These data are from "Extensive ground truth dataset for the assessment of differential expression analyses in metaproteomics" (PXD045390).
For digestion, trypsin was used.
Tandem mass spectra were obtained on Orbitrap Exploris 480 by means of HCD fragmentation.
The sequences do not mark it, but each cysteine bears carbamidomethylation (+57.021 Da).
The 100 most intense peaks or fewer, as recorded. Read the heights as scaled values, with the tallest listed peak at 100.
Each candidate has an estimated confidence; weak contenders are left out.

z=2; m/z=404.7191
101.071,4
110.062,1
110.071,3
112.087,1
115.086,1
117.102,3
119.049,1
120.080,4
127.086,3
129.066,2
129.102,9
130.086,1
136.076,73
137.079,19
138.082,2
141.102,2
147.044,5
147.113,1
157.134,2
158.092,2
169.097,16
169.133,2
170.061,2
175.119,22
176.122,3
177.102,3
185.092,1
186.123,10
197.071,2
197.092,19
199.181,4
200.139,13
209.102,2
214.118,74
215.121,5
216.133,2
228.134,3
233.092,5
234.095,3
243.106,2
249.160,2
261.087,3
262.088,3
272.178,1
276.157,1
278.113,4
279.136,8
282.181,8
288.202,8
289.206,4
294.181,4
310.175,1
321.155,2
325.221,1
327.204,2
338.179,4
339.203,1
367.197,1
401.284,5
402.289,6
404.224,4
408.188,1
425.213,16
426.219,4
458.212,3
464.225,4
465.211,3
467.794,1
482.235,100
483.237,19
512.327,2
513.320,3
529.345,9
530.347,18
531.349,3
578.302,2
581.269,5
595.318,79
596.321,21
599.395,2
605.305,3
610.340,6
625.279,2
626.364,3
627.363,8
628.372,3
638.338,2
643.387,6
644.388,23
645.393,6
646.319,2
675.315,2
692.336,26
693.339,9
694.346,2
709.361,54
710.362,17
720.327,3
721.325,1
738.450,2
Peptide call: VNIGSYR
Match confidence: near certain, 99%
Modified residues: none
Formula: C35H57N11O11
Theoretical neutral mass: 807.4239 Da
Share of listed intensity explained: 69%
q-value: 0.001
Measured neutral mass: 807.424 Da
Fragment matches:
  482.235 y4
  595.318 y5
  214.118 b2
  136.076 Y immonium
  709.361 y6
  692.336 y6-NH3
  175.119 y1
  596.321 y5 13C
  137.079 Y immonium 13C
  483.237 y4 13C
  197.092 b2-NH3
  710.362 y6 13C
  425.213 y3
  200.139 int(NI-CO)
  186.123 a2
  693.339 y6-NH3 13C
  215.121 b2 13C
  338.179 y2
  464.225 y4-H2O
  426.219 y3 13C
  228.134 int(NI)
  465.211 y4-NH3
  176.122 y1 13C
  321.155 y2-NH3
  158.092 y1-NH3
  327.204 b3
  138.082 Y immonium 13C2
  694.346 y6-NH3 13C2
  112.087 R-NH3 immonium
  408.188 y3-NH3
  367.197 b4-NH3
  310.175 b3-NH3